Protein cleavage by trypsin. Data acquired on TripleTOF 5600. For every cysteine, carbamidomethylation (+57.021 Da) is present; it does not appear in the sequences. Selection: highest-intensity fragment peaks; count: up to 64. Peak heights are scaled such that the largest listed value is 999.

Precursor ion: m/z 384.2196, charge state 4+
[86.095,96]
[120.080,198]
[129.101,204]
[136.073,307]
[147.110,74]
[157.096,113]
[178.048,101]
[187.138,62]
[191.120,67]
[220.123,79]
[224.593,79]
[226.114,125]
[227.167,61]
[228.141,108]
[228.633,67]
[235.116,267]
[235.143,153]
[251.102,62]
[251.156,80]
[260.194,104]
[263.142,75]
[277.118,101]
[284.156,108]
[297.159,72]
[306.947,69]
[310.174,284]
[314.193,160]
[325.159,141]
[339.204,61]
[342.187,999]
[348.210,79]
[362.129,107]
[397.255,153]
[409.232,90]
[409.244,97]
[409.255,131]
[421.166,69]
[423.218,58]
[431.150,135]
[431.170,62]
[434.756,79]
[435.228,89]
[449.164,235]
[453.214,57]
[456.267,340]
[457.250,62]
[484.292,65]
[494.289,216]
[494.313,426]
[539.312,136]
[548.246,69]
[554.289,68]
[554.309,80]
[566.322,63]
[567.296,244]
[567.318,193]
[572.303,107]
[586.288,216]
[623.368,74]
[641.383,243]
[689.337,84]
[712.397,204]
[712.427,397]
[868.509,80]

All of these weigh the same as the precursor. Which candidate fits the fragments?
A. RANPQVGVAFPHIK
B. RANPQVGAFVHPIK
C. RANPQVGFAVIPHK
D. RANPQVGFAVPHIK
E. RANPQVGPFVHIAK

RANPQVGVAFPHIK, listed as A. Ion types: b and y; matched: 12 for A, 9 for B, 8 for C, 10 for D and 7 for E.

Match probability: 0.99
Matched peaks:
260.194 y2
397.255 y3
494.313 y4
641.383 y5
712.427 y6
868.509 y8
434.756 y8++
484.292 y9++
342.187 b3
220.123 b4++
567.296 b5
284.156 b5++
129.101 y1-H2O
325.159 b3-NH3
314.193 a3
86.095 L/I immonium
120.080 F immonium